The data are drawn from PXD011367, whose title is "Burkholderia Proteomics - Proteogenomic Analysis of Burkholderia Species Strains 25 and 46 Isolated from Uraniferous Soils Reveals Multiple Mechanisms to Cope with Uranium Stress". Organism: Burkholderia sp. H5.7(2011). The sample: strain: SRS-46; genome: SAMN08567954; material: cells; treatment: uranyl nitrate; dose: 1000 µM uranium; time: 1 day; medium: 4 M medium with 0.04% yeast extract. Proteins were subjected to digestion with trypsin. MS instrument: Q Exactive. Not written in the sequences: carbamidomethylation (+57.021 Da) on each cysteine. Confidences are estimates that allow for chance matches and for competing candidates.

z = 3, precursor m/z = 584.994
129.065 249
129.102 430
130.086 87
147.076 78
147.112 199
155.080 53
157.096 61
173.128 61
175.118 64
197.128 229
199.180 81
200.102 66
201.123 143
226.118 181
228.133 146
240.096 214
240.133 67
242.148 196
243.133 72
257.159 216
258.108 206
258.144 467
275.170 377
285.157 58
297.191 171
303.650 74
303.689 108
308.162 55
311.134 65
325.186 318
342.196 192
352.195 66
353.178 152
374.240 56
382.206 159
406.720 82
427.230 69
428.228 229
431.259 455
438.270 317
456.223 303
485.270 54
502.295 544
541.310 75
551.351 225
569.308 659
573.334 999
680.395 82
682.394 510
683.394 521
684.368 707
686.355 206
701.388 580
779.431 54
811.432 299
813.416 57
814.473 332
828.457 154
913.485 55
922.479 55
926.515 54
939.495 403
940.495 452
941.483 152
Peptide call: MPAGVLLEQLQAAGVQK
Match confidence: confident, 98%
Formula: C77H133N21O23S
Theoretical neutral mass: 1751.9604 Da
Intensity explained: 76%
Bond coverage: 12 of 16
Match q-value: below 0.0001
Neutral mass: 1751.960 Da
Labelled peaks: 129.065 internal-AG; 129.102 y(1)-H2O; 130.086 y(1)-NH3; 147.112 y(1); 157.096 internal-GV; 200.102 internal-QA; 226.118 internal-PAG; 228.133 internal-VQ; 240.096 internal-EQ-H2O; 242.148 internal-QL; 243.133 internal-LE; 257.159 y(2)-H2O; 258.108 internal-EQ; 258.144 y(2)-NH3; 275.170 y(2); 285.157 internal-GVQ; 325.186 internal-PAGV; 374.240 y(3); 428.228 a(5); 431.259 y(4); 438.270 internal-PAGVL; 456.223 b(5); 485.270 y(5)-NH3; 502.295 y(5); 541.310 a(6); 551.351 internal-PAGVLL; 569.308 b(6); 573.334 y(6); 682.394 b(7); 684.368 y(7)-NH3; 701.388 y(7); 811.432 b(8); 814.473 y(8); 939.495 b(9); 940.495 b(9) M+1